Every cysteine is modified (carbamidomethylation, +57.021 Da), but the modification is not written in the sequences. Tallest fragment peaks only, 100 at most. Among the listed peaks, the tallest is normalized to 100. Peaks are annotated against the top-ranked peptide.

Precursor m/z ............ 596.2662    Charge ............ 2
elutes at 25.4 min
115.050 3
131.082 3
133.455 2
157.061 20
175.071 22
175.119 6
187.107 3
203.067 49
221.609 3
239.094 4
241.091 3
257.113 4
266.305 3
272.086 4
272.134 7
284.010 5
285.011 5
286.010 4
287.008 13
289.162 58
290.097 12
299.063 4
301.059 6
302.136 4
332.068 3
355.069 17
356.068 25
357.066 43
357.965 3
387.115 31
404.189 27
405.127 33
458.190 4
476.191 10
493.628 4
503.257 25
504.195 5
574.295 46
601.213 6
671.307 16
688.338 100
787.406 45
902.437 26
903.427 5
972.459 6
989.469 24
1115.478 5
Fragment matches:
  175.119 y1
  289.162 y2
  404.189 y3
  503.257 y4
  574.295 y5
  688.338 y6
  787.406 y7
  902.437 y8
  989.469 y9
  203.067 b2
  290.097 b3
  405.127 b4
  504.195 b5
  272.134 y2-17
  671.307 y6-17
  272.086 b3-18
  387.115 b4-18
  601.213 b6-17
  175.071 a2
  302.136 int. SDV
Interpretation: SDSDVNAVDNR
How sure: 99%
PTMs: none; Molecular formula: C45H74N16O22; Precursor mass error: +1.2 ppm; Backbone bonds with an ion: 9 of 10; Protein match: Ankyrin repeat and death domain-containing protein 1A (ANKDD1A, Q495B1); Taxon: Homo sapiens; Measured neutral mass: 1190.518 Da

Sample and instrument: The specimen is from Homo sapiens. The technique used to fragment the peptides was HCD.